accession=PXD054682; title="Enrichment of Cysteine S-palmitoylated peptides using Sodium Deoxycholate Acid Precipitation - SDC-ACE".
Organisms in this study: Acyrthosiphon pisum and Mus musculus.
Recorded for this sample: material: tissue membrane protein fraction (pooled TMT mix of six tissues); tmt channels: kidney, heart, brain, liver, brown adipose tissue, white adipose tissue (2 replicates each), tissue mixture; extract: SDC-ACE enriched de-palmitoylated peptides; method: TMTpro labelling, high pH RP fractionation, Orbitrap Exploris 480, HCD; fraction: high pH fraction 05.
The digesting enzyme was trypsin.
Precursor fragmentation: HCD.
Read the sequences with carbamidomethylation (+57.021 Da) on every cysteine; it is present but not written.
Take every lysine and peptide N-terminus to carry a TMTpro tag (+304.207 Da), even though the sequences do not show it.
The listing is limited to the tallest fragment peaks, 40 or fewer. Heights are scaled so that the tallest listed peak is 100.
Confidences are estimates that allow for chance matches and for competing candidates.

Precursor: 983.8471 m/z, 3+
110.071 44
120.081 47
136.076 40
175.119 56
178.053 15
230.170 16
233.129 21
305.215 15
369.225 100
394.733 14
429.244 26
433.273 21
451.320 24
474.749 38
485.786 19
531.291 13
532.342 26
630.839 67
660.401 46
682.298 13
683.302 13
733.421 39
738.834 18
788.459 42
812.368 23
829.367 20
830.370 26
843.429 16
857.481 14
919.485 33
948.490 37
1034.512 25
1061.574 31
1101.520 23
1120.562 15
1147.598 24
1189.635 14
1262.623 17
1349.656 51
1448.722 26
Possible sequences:
1) QVQQCLQAAGLVSDLDADSGLTLSR | high
Theoretical neutral mass: 2948.5198 Da; Intensity explained: 43%; Backbone bonds with an ion: 15 of 24; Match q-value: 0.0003; Protein: Threonine--tRNA ligase, mitochondrial (Tars2, Q3UQ84); Location: 636-660; Taxon: Mus musculus; Observed mass: 2948.519 Da; Stretches of unproven order: A8-L11, A17-D18, S19-S24
Fragment ions: {"y1": 175.119, "cleaved tag": 305.215, "b1": 433.273, "b2": 532.342, "b3": 660.401, "y7": 733.421, "b4": 788.459, "y9": 919.485, "b5": 948.490, "y10": 1034.512, "b6": 1061.574, "y11": 1147.598, "b7": 1189.635, "y12": 1262.623, "y13": 1349.656, "y14": 1448.722}